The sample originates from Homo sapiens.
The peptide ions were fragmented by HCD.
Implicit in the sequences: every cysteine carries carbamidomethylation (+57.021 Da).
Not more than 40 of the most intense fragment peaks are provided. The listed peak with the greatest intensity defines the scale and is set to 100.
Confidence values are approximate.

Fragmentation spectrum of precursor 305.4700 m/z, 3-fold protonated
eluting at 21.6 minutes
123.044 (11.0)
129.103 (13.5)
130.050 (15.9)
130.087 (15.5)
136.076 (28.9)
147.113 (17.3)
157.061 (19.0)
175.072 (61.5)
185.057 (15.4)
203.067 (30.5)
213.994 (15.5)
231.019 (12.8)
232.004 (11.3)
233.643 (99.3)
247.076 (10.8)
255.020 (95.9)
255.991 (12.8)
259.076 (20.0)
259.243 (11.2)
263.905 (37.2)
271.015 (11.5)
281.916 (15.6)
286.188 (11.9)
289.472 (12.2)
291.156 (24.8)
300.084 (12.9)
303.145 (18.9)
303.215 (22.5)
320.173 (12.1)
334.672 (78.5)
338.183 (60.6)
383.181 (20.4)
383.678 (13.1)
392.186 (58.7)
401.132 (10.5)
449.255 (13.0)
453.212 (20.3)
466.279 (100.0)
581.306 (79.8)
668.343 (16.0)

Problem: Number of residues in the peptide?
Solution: A total of 7 residues.

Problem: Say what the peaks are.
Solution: 147.113 (y1 +K); 303.215 (y2 +R); 466.279 (y3 +Y); 233.643 (y3²⁺); 581.306 (y4 +D); 291.156 (y4²⁺); 668.343 (y5 +S); 334.672 (y5²⁺); 392.186 (y6²⁺ +D); 247.076 (b2 +MD); 129.103 (y1-H2O); 130.087 (y1-NH3); 286.188 (y2-NH3); 449.255 (y3-NH3); 383.181 (y6-H2O²⁺); 175.072 (int DS-CO); 185.057 (int DS-H2O); 203.067 (int DS); 320.173 (int YR); 136.076 (imm Y)

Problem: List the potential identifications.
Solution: MDSDYRK (very likely)

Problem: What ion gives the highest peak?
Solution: The ion y3 accounts for m/z 466.279: the last 3 residues (YRK), charge 1+.

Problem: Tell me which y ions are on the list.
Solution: y1, y2, y3, y4, y5 and y6.

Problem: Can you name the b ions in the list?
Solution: b2.